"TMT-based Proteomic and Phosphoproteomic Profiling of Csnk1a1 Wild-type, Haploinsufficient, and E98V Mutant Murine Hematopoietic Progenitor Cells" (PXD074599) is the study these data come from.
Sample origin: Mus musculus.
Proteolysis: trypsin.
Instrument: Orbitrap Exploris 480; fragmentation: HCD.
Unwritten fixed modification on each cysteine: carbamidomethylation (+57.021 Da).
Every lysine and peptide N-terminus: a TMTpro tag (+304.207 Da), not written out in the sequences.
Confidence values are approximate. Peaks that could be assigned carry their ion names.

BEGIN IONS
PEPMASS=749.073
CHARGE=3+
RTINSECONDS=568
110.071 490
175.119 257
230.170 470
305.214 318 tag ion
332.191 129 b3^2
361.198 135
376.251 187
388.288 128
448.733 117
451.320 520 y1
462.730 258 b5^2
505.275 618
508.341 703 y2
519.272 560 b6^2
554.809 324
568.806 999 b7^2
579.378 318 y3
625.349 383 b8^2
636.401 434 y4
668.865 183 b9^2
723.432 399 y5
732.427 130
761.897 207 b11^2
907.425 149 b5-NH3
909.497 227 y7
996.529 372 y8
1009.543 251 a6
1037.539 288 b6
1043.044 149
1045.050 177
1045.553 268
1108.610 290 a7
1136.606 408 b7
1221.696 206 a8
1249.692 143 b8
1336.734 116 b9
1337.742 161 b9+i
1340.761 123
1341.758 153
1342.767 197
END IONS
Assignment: SRDTCIVISGESGAGK
Chance of being right: 99%
Chemical formula: C81[13C]14H163N23[15N]4O32S
Monoisotopic mass: 2244.2029 Da
Share of listed intensity explained: 67%
Bond coverage: 11 of 15
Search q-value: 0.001
Organism: Mus musculus
Precursor neutral mass: 2244.197 Da
Order taken from the database: S1-D3, T4-C5, G10-E11